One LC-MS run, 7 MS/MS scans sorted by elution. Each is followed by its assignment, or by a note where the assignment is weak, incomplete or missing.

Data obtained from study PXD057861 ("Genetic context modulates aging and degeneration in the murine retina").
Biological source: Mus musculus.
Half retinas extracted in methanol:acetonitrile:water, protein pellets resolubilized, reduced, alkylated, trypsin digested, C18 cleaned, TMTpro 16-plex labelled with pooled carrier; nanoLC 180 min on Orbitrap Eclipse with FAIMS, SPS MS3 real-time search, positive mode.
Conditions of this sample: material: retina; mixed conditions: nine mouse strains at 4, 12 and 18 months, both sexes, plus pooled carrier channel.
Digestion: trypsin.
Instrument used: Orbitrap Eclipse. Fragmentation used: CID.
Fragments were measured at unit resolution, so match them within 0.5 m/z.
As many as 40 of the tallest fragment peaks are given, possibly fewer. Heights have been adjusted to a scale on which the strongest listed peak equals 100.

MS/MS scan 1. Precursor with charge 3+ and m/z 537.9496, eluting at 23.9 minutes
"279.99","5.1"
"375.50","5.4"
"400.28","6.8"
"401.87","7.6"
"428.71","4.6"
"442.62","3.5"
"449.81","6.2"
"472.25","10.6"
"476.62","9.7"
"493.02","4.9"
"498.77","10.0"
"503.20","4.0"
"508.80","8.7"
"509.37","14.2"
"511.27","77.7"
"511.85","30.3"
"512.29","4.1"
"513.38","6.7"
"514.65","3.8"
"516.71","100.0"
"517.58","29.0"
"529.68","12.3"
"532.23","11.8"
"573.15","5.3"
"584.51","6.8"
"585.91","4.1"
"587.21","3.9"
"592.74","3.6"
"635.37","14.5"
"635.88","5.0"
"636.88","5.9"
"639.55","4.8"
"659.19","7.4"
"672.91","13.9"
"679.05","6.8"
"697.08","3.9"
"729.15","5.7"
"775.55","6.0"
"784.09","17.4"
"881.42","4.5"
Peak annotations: no assignments
Proposed sequence: unassigned

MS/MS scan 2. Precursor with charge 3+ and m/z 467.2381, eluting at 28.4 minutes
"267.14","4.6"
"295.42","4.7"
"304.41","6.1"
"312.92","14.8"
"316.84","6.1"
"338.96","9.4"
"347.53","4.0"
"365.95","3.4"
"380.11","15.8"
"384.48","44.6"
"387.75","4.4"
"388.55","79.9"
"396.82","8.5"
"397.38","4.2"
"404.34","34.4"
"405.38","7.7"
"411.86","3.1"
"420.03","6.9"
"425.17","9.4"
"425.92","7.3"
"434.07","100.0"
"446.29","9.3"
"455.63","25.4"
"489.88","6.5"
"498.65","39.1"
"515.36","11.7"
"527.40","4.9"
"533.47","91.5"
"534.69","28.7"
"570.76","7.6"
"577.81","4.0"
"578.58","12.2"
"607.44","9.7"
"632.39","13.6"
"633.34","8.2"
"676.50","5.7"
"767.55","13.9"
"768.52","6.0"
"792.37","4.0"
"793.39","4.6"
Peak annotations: no assignments
Proposed sequence: no peptide assigned

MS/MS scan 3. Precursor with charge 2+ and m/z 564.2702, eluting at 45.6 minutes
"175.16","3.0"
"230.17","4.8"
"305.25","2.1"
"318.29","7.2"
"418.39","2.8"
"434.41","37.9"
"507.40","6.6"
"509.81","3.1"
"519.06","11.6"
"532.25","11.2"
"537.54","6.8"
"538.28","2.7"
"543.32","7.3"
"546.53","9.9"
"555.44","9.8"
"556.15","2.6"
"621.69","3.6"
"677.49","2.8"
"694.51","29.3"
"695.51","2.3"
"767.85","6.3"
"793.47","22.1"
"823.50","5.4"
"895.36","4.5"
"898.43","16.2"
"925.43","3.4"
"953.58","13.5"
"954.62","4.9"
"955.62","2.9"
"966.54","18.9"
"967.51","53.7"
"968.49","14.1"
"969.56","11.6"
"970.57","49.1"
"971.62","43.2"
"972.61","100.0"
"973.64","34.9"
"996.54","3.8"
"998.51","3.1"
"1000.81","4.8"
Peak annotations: no assignments
Proposed sequence: none found

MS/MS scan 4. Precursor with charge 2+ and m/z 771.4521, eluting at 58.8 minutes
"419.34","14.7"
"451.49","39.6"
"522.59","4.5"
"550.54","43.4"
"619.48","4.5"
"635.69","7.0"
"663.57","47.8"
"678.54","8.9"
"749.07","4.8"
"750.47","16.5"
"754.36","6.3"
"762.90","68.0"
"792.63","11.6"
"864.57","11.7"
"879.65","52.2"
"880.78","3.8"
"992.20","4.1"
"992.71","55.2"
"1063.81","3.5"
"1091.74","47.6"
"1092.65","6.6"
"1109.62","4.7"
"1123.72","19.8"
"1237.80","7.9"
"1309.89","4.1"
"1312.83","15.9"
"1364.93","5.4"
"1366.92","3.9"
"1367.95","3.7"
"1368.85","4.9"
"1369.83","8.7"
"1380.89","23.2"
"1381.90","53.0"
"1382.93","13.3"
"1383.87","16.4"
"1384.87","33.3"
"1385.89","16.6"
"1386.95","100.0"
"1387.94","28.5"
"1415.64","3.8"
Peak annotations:
451.49 y1
550.54 y2
678.54 y3
792.63 y4
879.65 y5
992.71 y6
1123.72 y7
419.34 b1
663.57 b3
750.47 b4
864.57 b5
1091.74 b7
762.90 parent-H2O++
880.78 y5 iso1
1092.65 b7 iso1
Proposed sequence: [TMTpro]-NMISNQVK[TMTpro]
Conf.: confident
PTMs: a TMTpro tag on the N-terminus and a TMTpro tag on K8; Molecular formula: C54[13C]14H118N14[15N]4O19S; Matched intensity: 54%; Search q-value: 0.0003; Taxon: Mus musculus

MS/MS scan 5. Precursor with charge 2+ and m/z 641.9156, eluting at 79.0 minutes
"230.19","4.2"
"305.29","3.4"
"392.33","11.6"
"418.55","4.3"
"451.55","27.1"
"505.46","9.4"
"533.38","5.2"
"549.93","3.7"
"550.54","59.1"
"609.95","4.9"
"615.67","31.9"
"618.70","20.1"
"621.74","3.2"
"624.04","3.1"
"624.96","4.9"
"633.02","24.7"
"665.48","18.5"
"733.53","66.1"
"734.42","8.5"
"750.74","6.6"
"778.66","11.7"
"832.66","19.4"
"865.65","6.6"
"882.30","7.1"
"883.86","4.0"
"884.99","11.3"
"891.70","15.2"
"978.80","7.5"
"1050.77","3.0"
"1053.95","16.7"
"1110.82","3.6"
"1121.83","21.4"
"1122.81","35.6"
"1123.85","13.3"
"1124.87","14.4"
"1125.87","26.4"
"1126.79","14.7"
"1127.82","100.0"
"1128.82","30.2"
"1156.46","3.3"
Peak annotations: no assignments
Proposed sequence: not identified

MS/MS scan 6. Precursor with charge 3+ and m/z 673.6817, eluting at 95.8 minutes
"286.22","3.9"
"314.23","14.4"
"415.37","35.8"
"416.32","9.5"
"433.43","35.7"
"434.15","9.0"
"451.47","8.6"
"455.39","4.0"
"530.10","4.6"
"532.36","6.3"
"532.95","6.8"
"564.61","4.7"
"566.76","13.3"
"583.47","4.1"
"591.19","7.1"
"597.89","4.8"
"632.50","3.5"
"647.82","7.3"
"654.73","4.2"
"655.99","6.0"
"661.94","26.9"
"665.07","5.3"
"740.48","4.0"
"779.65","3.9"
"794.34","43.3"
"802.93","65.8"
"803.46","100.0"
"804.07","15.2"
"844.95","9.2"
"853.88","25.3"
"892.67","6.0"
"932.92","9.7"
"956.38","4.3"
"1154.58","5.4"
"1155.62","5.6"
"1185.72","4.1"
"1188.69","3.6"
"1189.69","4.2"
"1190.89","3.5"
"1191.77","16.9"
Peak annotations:
451.47 y1
566.76 y2
532.36 y7++
597.89 y8++
802.93 y12++
853.88 y13++
314.23 b3
415.37 b4
956.38 b9
1154.58 b11
286.22 a3
433.43 y1-H2O or y5++
416.32 b4 iso1
Proposed sequence: [Acetyl]-SALTPPTDMPTPTTDK[TMTpro]
Conf.: likely

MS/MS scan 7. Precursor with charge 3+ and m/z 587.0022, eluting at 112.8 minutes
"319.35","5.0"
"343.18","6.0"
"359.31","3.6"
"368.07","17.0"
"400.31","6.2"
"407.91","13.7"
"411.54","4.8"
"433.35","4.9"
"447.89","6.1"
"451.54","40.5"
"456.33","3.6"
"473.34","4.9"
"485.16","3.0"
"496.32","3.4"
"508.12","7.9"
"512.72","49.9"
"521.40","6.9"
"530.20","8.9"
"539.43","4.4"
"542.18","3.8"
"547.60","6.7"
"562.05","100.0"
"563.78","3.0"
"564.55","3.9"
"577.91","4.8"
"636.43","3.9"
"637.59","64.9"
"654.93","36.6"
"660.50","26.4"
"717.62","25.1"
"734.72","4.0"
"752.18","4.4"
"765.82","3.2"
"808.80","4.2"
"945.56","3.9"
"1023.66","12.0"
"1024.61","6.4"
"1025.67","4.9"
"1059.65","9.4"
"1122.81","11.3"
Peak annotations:
451.54 y1
637.59 y2
319.35 y2++
447.89 b5++
1023.66 b6
512.72 b6++
1122.81 b7
562.05 b7++
654.93 b8++
1024.61 b6 iso1
Proposed sequence: [TMTpro]-EAFLEEVWK[TMTpro]
Conf.: likely